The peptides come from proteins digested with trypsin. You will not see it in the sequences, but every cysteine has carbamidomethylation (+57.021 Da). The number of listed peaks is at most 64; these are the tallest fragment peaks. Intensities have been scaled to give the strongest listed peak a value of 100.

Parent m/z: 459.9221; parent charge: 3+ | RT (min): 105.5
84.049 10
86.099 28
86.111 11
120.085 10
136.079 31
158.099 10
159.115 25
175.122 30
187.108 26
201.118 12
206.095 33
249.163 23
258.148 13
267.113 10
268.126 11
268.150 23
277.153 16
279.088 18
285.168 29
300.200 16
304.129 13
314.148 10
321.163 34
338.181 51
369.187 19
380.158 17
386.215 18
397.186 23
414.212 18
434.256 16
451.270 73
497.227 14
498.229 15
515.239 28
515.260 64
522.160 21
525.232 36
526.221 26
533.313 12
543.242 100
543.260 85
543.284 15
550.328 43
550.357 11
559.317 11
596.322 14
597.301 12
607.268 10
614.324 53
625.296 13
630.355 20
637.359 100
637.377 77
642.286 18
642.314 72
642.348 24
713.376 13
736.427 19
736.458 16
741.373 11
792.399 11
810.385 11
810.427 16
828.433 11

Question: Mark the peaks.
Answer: 86.099 = imm. L/I; 136.079 = imm. Y; 159.115 = internal-VS-CO; 175.122 = y1; 187.108 = internal-VS; 285.168 = b2; 338.181 = y2; 386.215 = a3; 397.186 = b3-NH3; 414.212 = b3; 451.270 = y3; 515.260 = a4; 525.232 = b4-H2O; 526.221 = b4-NH3; 533.313 = y4-NH3; 543.260 = b4; 550.328 = y4; 614.324 = a5; 625.296 = b5-NH3; 637.359 = y5; 642.314 = b5; 736.427 = y6; 828.433 = b7

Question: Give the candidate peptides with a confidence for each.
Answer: QREEVVSVLYR [99%]